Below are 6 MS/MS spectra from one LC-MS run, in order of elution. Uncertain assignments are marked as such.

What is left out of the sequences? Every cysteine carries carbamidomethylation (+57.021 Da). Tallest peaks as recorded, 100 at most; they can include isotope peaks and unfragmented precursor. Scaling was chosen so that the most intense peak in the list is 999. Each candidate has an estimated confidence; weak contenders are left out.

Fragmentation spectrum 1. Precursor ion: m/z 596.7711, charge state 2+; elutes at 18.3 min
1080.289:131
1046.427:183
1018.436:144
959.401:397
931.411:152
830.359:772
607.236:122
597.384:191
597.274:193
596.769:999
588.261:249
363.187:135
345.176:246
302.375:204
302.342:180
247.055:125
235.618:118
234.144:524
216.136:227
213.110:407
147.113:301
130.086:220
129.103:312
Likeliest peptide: RWNNGSDESK
Reliability: highly likely
Close rivals: n/a
Modifications: none
Calculated mass: 1191.5269 Da
Explained intensity: 75%
Cleavages seen: 3 of 9
From protein: ATP synthase subunit alpha, mitochondrial (ATP1, P07251)
Order not shown by the fragments: R1-D7
Marked peaks:
y1 +K 147.113
y2 +S 234.144
y3 +E 363.187
b7 830.359
b8 +E 959.401
b9 +S 1046.427
y1-H2O 129.103
y1-NH3 130.086
y2-H2O 216.136
y3-H2O 345.176
y9-H2O 1018.436
prec-NH3++ 588.261
prec++ 596.769
prec++ 13C 597.274

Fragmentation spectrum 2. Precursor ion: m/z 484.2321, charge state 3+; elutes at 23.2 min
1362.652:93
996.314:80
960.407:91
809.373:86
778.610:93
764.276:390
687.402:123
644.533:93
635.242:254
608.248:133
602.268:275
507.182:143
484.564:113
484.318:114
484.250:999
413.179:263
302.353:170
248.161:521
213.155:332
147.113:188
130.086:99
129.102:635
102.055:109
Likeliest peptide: [Gln->pyro-Glu]-QEEHQEPVKDTK
Reliability: almost certain
Close rivals: n/a
Modifications: cyclisation to pyroglutamate on the N-terminus
Calculated mass: 1449.6736 Da
Explained intensity: 52%
Cleavages seen: 6 of 11
From protein: Large ribosomal subunit protein mL50 (MRPL13, Q02204)
Order not shown by the fragments: Q1-H4, P7-V8, K9-D10
Marked peaks:
y1 +K 147.113
y2 +T 248.161
y6 687.402
b4 507.182
b5 +Q 635.242
b6 +E 764.276
b8 +PV 960.407
b10++ +KD 602.268
y1-H2O 129.102
y1-NH3 130.086
imm E 102.055

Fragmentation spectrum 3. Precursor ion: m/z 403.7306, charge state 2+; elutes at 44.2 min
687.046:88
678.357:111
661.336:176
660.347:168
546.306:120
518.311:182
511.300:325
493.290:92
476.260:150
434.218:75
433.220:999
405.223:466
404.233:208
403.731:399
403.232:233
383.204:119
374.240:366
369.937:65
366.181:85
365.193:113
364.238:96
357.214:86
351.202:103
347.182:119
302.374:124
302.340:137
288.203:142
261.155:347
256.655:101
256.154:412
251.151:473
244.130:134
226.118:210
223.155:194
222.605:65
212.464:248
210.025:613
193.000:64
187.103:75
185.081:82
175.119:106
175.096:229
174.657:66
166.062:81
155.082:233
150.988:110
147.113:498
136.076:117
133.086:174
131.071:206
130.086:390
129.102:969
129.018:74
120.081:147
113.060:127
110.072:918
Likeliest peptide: [Gln->pyro-Glu]-QAIHLNK
Reliability: highly likely
Close rivals: n/a
Modifications: cyclisation to pyroglutamate on the N-terminus
Calculated mass: 805.4446 Da
Explained intensity: 65%
Cleavages seen: 4 of 6
From protein: Sideroflexin FSF1 (FSF1, Q12029)
Order not shown by the fragments: Q1-I3
Marked peaks:
y1 +K 147.113
y2 +N 261.155
y3 +L 374.240
y4 +H 511.300
y4++ 256.154
b4 433.220
b5 +L 546.306
b6 +N 660.347
y1-H2O 129.102
y1-NH3 130.086
y2-NH3 244.130
y3-NH3 357.214
y4-H2O 493.290
a2 155.082
a4 405.223
a5 518.311
prec++ 403.731
internal-IH-CO 223.155
internal-IH 251.151
internal-IHL 364.238
internal-HLN 365.193
imm H 110.072
y4++ 13C 256.655
prec++ 13C 404.233

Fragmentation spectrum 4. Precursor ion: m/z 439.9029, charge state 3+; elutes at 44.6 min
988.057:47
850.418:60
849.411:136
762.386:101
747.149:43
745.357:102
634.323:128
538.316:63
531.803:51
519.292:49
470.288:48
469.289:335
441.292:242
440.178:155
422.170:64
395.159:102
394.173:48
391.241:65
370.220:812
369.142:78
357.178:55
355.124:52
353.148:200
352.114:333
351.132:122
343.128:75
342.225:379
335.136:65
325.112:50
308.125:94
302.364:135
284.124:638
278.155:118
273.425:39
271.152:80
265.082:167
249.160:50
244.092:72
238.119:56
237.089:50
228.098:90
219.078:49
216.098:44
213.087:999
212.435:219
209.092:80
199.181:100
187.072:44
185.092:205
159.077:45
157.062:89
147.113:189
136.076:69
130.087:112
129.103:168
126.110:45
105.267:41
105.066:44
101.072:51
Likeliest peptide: RGGVVSQDQLMK
Reliability: almost certain
Close rivals: n/a
Modifications: none
Calculated mass: 1316.6871 Da
Explained intensity: 40%
Cleavages seen: 9 of 11
From protein: Cytochrome oxidase assembly protein SHY1 (SHY1, P53266)
Order not shown by the fragments: R1-G3
Marked peaks:
y1 +K 147.113
y2 +M 278.155
y3 +L 391.241
y4 +Q 519.292
y5 +D 634.323
y6 +Q 762.386
y7 +S 849.411
b3 +RGG 271.152
b4 +V 370.220
b5 +V 469.289
y1-H2O 129.103
y1-NH3 130.087
y6-NH3 745.357
b6-H2O 538.316
a4 342.225
a5 441.292
internal-DQL 357.178
imm Q 101.072
b5 13C 470.288
y7 13C 850.418

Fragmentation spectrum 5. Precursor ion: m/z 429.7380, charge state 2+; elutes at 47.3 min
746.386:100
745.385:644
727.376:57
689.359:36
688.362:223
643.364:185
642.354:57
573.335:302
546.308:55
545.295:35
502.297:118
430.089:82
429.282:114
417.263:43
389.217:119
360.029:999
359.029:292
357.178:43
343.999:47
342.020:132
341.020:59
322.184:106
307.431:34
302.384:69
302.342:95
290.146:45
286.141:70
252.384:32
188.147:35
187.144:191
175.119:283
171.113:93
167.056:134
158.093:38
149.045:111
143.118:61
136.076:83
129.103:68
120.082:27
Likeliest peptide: IGDALVDR
Reliability: almost certain
Close rivals: n/a
Modifications: none
Calculated mass: 857.4607 Da
Explained intensity: 42%
Cleavages seen: 7 of 7
From protein: Phospholipase D1 (SPO14, P36126)
Order not shown by the fragments: none
Marked peaks:
y1 +R 175.119
y2 +D 290.146
y3 +V 389.217
y4 +L 502.297
y5 +A 573.335
y6 +D 688.362
y7 +G 745.385
b2 +IG 171.113
b3 +D 286.141
b4 +A 357.178
y1-NH3 158.093
y7-H2O 727.376
a2 143.118
y6 13C 689.359
y7 13C 746.386

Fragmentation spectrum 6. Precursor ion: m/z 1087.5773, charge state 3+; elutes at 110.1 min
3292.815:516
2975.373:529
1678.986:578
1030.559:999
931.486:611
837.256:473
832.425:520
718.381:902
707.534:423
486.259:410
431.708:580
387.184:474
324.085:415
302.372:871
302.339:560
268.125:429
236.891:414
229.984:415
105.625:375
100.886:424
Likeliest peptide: ESGIVSTGNTFVAGVGAGITEAVLVVNPM[Oxidation]EVVK
Reliability: about even
Close rivals: n/a
Marked peaks:
y6 718.381
y7 +N 832.425
y8 +V 931.486
y9 +V 1030.559
b4 387.184
b5 +V 486.259

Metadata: The sample was taken from Saccharomyces cerevisiae. Recorded for this sample: material: isolated mitochondria; extract: digitonin-solubilised protein complexes, blue native gel slice; fraction: gel slice 113. The peptides come from proteins digested with trypsin. Run on Orbitrap Exploris 480.